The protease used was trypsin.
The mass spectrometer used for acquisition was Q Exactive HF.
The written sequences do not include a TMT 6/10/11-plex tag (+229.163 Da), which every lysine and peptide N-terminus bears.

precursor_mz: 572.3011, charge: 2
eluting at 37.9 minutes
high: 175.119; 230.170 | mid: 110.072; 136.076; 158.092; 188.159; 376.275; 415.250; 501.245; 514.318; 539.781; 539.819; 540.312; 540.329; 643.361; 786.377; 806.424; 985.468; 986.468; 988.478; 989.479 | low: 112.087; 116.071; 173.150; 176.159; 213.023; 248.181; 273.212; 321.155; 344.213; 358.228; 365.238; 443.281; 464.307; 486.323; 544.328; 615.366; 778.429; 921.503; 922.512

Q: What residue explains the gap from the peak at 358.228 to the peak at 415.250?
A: A residue mass of 57.021, that of glycine (G), matches the observed gap of 57.022.

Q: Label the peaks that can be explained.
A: immonium R-NH3 112.087; immonium Y 136.076; y1-NH3+ 158.092; y1+ 175.119; intact tag 230.170; y2-NH3+ 321.155; b1+ 358.228; b2+ 415.250; a3+ 486.323; y3+ 501.245; b3+ 514.318; a4+ 615.366; b4+ 643.361; a5+ 778.429; y6+ 786.377; b5+ 806.424

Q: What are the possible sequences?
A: QGVEYYR - very high